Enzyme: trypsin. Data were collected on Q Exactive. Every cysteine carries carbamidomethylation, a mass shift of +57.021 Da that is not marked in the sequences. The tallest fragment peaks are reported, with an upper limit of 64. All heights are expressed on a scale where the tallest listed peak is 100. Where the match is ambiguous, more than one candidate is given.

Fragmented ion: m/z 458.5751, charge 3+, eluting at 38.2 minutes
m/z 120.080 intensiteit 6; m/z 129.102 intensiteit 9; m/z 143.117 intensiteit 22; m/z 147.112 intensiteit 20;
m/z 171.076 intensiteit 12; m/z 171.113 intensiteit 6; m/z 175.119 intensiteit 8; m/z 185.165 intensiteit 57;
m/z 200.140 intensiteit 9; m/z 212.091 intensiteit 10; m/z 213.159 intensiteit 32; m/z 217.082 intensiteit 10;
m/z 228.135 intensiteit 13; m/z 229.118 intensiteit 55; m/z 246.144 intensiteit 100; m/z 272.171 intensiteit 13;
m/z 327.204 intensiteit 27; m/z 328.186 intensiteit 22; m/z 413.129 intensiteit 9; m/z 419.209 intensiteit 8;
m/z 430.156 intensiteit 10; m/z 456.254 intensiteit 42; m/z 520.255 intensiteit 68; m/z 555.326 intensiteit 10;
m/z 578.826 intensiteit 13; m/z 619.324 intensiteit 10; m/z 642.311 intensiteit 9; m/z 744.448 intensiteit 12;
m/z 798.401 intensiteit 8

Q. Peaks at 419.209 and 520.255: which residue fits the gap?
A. Difference 101.046, in line with threonine (T) (residue mass 101.048).

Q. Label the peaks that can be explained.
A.
520.255 y4
185.165 a2
456.254 y4-CH4SO
213.159 b2
328.186 internal DIV
272.171 y2
619.324 y5
430.156 internal QEGD
555.326 y5-CH4SO
642.311 b6
419.209 y3
175.119 y1

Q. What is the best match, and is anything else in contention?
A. VLQEGDIVTM[Oxidation]PR
Confidence in the match: 99%

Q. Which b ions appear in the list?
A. b2 and b6.

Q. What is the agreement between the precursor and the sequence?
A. The error is +1.0 ppm, given a calculated m/z of 458.5746.

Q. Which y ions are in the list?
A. y1, y2, y3, y4 and y5.